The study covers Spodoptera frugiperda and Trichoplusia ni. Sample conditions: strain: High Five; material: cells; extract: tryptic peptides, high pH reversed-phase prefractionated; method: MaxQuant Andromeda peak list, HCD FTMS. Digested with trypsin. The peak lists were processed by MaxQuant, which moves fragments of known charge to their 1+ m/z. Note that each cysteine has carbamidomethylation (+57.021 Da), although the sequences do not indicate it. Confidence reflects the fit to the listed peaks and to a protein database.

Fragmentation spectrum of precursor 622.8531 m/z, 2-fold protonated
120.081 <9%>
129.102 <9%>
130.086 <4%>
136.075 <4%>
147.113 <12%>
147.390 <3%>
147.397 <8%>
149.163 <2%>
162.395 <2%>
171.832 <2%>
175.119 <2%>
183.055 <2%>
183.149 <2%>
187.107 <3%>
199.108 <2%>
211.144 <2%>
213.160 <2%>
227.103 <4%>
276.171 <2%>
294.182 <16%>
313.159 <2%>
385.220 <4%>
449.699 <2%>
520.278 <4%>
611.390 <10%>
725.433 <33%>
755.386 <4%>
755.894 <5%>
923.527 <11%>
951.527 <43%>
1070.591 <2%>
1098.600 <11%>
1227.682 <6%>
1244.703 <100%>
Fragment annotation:
ion	m/z
y1	147.113
y2	294.182
y4	520.278
b3	385.220
b5	611.390
b6	725.433
b8	951.527
b9	1098.600
y1-18	129.102
y1-17	130.086
y2-18	276.171
y9-18	1070.591
a8	923.527
prec	1244.703
int PE-28	199.108
int PE	227.103
imm F	120.081
Sequence: RIDLINPEFK 0.99
Chemical formula: C57H93N15O16; Error: -0.7 ppm; Cleavages seen: 5 of 9; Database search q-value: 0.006; Source protein: Retinoblastoma-like protein 2 (LOC113503846, A0A7E5WN52); Residues: 213-222; Stretches of unproven order: R1-D3, P7-E8